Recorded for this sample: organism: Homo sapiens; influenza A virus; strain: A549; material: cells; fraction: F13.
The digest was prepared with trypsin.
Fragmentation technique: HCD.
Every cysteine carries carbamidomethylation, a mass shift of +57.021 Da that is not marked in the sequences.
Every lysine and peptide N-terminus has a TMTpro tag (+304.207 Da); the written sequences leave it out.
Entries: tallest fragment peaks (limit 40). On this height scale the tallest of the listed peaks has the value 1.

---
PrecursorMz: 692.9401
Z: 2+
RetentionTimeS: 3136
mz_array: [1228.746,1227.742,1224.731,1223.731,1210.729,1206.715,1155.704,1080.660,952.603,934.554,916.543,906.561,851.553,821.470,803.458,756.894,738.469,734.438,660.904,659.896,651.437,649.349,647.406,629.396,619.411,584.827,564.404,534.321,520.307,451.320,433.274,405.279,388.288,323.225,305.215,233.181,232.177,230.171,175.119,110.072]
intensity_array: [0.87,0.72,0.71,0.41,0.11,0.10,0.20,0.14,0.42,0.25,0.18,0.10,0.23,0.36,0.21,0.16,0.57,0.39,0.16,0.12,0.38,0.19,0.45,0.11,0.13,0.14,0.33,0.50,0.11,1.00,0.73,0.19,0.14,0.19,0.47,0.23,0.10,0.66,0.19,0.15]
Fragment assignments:
451.320  y1 +K
564.404  y2 +L
651.437  y3 +S
738.469  y4 +S
851.553  y5 +L
952.603  y6 +T
433.274  b1 +Q
534.321  b2 +T
647.406  b3 +L
734.438  b4 +S
821.470  b5 +S
934.554  b6 +L
629.396  b3-H2O
803.458  b5-H2O
916.543  b6-H2O
405.279  a1
619.411  a3
906.561  a6
305.215  cleaved tag
Candidates:
1) QTLSSLK: very high, 99%
Elemental formula: C49[13C]14H111N11[15N]4O18 | Precursor mass error: +5.3 ppm | Protein match: N-acylneuraminate cytidylyltransferase (CMAS, Q8NFW8) | Position in protein: 332-338 | Protein's organism: Homo sapiens | Residues whose order the peaks leave open: none